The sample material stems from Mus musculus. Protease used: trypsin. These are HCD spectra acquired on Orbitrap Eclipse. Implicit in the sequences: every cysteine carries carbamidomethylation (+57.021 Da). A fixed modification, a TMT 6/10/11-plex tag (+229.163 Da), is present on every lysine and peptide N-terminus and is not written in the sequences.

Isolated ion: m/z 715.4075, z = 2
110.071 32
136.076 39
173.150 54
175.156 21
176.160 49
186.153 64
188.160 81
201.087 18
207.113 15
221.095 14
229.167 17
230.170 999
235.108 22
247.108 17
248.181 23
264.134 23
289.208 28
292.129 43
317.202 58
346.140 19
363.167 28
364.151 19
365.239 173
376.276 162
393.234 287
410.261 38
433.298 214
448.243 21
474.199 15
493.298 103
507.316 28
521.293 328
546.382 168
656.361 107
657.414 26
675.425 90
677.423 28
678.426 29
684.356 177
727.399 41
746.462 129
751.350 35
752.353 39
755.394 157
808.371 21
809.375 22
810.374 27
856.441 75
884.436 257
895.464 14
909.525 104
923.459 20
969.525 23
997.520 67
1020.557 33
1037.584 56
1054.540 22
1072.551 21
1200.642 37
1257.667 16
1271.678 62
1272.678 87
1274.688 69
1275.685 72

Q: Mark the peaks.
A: y1 +K 376.276; y2 +G 433.298; y3 +L 546.382; y4 +E 675.425; y5 +A 746.462; y6 +Y 909.525; y7 +Q 1037.584; b1 +Y 393.234; b2 +Q 521.293; b3 +Y 684.356; b4 +A 755.394; b5 +E 884.436; b6 +L 997.520; b7 +G 1054.540; y4-H2O 657.414; y7-NH3 1020.557; a1 365.239; a2 493.298; a3 656.361; a4 727.399; a5 856.441; a6 969.525; internal AE 201.087; internal YA-CO 207.113; internal YA 235.108; internal QY-CO 264.134; internal QY 292.129; internal YAE-H2O 346.140; internal QYA 363.167; internal YAE 364.151; Imm-Y 136.076; cleaved tag 230.170

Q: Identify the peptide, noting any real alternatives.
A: YQYAELGK, 99%

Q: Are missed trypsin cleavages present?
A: No, none.

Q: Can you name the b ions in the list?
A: b1, b2, b3, b4, b5, b6 and b7.

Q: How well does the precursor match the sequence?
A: The calculated m/z is 715.4082, so the error is -1.0 ppm.

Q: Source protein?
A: Ubiquitin carboxyl-terminal hydrolase 9X (Usp9x, P70398), residues 2220 to 2227.